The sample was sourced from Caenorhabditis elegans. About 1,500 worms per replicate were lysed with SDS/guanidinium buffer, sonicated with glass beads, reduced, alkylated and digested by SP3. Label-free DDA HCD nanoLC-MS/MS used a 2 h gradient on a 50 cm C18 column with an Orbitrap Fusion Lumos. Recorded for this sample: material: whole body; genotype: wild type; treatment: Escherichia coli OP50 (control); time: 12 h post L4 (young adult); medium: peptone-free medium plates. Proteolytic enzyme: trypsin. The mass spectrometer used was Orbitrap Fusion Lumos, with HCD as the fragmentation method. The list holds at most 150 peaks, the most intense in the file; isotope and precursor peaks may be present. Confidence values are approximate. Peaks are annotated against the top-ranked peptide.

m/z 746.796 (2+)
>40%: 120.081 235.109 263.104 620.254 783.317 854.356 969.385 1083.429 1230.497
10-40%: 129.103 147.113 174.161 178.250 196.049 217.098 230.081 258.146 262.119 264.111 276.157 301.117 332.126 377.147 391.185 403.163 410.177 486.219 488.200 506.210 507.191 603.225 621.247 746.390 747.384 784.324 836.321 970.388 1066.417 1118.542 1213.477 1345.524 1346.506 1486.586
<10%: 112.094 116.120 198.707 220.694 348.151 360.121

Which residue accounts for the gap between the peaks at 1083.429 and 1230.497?
With a residue mass of 147.068, phenylalanine (F) matches the gap of 147.068.

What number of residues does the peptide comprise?
12 amino acid residues.

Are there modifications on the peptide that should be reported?
No modifications to list.

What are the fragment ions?
147.11 y1 | 276.16 y2 | 391.19 y3 | 506.21 y4 | 620.25 y5 | 783.32 y6 | 854.36 y7 | 969.39 y8 | 1083.43 y9 | 1230.50 y10 | 1345.52 y11 | 263.10 b2 | 410.18 b3 | 129.10 y1-H2O | 258.15 y2-H2O | 488.20 y4-H2O | 603.23 y5-NH3 | 1213.48 y10-NH3 | 507.19 b4-NH3 | 235.11 a2 | 262.12 int(FN) | 301.12 int(NDA) | 377.15 int(DFN) | 120.08 imm(F) | 784.32 y6 13C | 970.39 y8 13C

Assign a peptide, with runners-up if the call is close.
FDFNDAYNDDEK - very strong

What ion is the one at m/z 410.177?
That's b3 at m/z 410.177, in other words the first 3 residues (FDF), charge 1+.

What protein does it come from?
Cuticle collagen bli-1 (bli-1, Q09457), residues 565 to 576.

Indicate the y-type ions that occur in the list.
y1, y2, y3, y4, y5, y6, y7, y8, y9, y10 and y11.

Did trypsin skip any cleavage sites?
Missed cleavages: none.